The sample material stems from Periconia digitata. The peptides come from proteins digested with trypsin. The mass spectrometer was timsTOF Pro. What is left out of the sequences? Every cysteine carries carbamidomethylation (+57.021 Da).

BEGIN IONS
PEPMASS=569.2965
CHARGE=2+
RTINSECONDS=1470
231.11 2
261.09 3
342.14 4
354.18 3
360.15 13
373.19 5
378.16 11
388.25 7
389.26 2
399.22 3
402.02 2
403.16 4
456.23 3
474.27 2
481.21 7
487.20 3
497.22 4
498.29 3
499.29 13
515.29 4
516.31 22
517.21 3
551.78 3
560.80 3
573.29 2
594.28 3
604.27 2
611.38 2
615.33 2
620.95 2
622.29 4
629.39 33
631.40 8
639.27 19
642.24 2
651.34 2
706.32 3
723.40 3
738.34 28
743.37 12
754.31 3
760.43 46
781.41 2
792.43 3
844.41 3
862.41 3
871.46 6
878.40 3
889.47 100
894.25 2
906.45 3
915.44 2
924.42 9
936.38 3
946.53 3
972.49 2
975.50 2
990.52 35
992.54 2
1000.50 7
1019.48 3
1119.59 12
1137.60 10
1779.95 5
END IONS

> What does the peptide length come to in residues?
Peptide length = 9 residues.

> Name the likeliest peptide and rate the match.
{"FTEMIQQIK": 0.99}

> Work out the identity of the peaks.
y7 (889.47), y6 (760.43), y8 (990.52), y5 (629.39), y4 (516.31), y4-NH3 (499.29), b3-H2O (360.15), b3 (378.16), y3 (388.25), y7-H2O (871.46), int MIQ (373.19), b5 (622.29), a5 (594.28), b7 (878.40), int EM (261.09), b2-H2O (231.11), b5-H2O (604.27), y8-H2O (972.49)

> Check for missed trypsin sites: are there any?
None present.

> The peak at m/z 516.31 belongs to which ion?
Assignment for m/z 516.31: y4, i.e. the last 4 residues (QQIK), charge 1+.